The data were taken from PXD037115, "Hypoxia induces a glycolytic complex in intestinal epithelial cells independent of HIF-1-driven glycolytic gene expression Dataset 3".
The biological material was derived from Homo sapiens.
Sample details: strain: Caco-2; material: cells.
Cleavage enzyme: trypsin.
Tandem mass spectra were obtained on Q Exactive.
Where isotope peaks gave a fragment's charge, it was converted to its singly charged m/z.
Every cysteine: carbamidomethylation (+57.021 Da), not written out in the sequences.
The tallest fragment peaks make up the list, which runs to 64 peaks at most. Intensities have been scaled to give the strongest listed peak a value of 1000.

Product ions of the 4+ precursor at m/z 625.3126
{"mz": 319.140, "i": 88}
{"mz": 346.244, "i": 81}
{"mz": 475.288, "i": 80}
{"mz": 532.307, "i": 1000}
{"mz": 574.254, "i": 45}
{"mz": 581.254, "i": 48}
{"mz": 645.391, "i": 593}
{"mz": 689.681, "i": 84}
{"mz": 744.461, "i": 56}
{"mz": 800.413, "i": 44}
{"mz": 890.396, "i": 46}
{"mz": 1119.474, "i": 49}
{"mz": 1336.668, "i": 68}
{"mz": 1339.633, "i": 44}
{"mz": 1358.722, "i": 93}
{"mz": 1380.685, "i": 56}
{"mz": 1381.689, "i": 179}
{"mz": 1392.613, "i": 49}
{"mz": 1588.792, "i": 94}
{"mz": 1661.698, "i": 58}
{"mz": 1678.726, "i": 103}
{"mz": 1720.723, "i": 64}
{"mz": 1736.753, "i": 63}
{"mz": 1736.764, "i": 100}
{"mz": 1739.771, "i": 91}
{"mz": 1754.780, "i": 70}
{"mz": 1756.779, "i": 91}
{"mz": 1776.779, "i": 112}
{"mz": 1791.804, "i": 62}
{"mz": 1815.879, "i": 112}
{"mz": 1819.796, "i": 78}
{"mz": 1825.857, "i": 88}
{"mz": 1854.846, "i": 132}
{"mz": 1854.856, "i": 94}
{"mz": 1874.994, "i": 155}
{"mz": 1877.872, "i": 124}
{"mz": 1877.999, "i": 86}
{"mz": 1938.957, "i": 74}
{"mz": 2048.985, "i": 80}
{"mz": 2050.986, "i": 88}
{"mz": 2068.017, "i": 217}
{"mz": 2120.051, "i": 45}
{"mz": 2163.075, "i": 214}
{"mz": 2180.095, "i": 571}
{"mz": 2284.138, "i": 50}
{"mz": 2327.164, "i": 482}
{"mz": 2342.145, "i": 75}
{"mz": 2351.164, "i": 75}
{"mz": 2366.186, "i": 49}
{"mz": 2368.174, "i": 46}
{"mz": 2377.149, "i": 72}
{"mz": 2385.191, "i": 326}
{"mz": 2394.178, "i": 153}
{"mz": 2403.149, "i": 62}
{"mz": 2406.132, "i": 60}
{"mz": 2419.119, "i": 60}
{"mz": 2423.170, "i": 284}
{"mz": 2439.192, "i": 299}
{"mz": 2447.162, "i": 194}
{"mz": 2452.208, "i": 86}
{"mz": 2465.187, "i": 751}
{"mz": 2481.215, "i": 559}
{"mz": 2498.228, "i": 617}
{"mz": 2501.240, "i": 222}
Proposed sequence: NGFIQSLKDDPSQSTNVLGEAKK + a sodium ion in place of a proton (+21.982 Da) (site open) - 40%; anything else - 60%
Measured neutral mass: 2497.221 Da
Fragment annotation: 346.24 = y3, 475.29 = y4, 532.31 = y5, 645.39 = y6, 744.46 = y7, 1358.72 = y13, 1938.96 = y18, 689.68 = y19+++, 2180.10 = y20, 2327.16 = y21, 319.14 = b3, 1754.78 = b16, 2048.99 = y19-H2O, 2163.08 = y20-NH3, 2366.19 = y22-H2O, 1736.76 = b16-H2O, 2498.23 = precursor